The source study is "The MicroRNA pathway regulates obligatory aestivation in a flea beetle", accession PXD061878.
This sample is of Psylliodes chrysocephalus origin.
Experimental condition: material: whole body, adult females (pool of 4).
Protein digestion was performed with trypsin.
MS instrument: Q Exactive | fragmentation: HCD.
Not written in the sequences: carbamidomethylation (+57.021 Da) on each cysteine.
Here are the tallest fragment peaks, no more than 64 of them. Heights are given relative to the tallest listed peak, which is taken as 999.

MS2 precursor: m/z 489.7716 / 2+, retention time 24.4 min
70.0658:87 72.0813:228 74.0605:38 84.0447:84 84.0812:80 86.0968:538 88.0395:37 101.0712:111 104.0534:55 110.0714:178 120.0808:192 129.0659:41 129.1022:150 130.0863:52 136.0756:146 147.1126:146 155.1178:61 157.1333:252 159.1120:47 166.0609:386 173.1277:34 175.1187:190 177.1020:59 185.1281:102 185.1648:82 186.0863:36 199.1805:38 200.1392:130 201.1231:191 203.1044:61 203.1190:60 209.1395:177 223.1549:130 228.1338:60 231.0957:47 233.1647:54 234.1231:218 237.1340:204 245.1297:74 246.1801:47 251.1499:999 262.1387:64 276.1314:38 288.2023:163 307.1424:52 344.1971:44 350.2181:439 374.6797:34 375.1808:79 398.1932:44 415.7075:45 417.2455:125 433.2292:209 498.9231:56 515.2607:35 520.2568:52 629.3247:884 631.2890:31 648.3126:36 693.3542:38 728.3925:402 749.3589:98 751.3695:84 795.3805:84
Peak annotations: 175.1187 [y1+], 288.2023 [y2+], 417.2455 [y3+], 629.3247 [y5+], 728.3925 [y6+], 433.2292 [y7++], 251.1499 [b2+], 350.2181 [b3+], 223.1549 [a2+], 209.1395 [int HV-CO], 237.1340 [int HV], 70.0658 [imm P], 72.0813 [imm V], 84.0447 [imm E-H2O], 86.0968 [imm L/I], 88.0395 [imm D], 110.0714 [imm H]
Likeliest peptide: IHVPDELR (confidence 0.99)
Mods: none
Mass error: -0.8 ppm
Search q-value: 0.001
Protein match: cAMP-dependent protein kinase type II regulatory subunit (PSYICH_LOCUS11074, A0A9P0D4J9)
Location: 10-17
Organism: Psylliodes chrysocephalus
Precursor neutral mass: 977.529 Da